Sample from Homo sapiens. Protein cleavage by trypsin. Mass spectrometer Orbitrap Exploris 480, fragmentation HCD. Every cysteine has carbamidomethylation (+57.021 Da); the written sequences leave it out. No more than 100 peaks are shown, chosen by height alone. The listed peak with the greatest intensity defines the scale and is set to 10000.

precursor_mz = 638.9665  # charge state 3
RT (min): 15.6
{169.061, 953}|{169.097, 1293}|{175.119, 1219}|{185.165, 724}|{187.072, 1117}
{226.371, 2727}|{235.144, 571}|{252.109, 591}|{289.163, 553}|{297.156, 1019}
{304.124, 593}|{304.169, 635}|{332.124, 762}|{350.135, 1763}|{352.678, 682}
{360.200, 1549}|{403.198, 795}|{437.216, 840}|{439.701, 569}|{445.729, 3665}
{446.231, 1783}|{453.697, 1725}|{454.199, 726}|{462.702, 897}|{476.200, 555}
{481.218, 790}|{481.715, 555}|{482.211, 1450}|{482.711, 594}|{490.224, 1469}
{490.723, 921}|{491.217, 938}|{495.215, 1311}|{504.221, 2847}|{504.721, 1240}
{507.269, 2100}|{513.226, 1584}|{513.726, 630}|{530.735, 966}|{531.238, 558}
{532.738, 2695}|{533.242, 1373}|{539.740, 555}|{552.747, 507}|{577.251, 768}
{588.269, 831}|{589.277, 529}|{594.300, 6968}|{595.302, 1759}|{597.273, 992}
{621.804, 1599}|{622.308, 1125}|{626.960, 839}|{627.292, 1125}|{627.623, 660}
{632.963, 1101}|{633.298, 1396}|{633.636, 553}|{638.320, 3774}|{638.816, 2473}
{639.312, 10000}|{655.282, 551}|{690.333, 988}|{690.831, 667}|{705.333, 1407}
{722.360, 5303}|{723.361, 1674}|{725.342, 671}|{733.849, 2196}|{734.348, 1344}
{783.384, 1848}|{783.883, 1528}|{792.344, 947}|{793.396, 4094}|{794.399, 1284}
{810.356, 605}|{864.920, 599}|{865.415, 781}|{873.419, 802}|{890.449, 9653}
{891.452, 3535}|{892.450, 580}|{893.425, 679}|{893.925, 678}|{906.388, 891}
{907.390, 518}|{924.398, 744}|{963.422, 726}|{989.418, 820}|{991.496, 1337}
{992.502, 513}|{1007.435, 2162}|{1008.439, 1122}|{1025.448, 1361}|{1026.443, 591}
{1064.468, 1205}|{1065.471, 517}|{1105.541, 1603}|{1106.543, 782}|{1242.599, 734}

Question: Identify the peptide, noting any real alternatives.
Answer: EGYVSHHNTPAQSFANR, 99%

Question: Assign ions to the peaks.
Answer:
* 175.119 = y1
* 289.163 = y2
* 360.200 = y3
* 507.269 = y4
* 594.300 = y5
* 722.360 = y6
* 793.396 = y7
* 890.449 = y8
* 445.729 = y8(2+)
* 991.496 = y9
* 1105.541 = y10
* 1242.599 = y11
* 621.804 = y11(2+)
* 690.333 = y12(2+)
* 733.849 = y13(2+)
* 783.384 = y14(2+)
* 864.920 = y15(2+)
* 893.425 = y16(2+)
* 187.072 = b2
* 350.135 = b3
* 810.356 = b7
* 924.398 = b8
* 462.702 = b8(2+)
* 1025.448 = b9
* 513.226 = b9(2+)
* 597.273 = b11(2+)
* 705.333 = y6-NH3
* 352.678 = y6-H2O(2+)
* 873.419 = y8-NH3
* 437.216 = y8-NH3(2+)
* 725.342 = y13-NH3(2+)
* 169.061 = b2-H2O
* 332.124 = b3-H2O
* 655.282 = b6-H2O
* 792.344 = b7-H2O
* 906.388 = b8-H2O
* 453.697 = b8-H2O(2+)
* 1007.435 = b9-H2O
* 504.221 = b9-H2O(2+)
* 552.747 = b10-H2O(2+)
* 588.269 = b11-H2O(2+)
* 632.963 = p-H2O(3+)
* 633.298 = p-NH3(3+)
* 169.097 = internal PA
* 252.109 = internal HN
* 297.156 = internal PAQ
* 476.200 = internal SHHN
* 446.231 = y8(2+) 13C
* 454.199 = b8-H2O(2+) 13C
* 504.721 = b9-H2O(2+) 13C
* 513.726 = b9(2+) 13C
* 595.302 = y5 13C
* 622.308 = y11(2+) 13C
* 633.636 = p-NH3(3+) 13C
* 690.831 = y12(2+) 13C
* 723.361 = y6 13C
* 734.348 = y13(2+) 13C
* 783.883 = y14(2+) 13C
* 794.399 = y7 13C
* 865.415 = y15(2+) 13C
* 891.452 = y8 13C
* 892.450 = y8 13C2
* 893.925 = y16(2+) 13C
* 907.390 = b8-H2O 13C
* 992.502 = y9 13C
* 1008.439 = b9-H2O 13C
* 1026.443 = b9 13C
* 1106.543 = y10 13C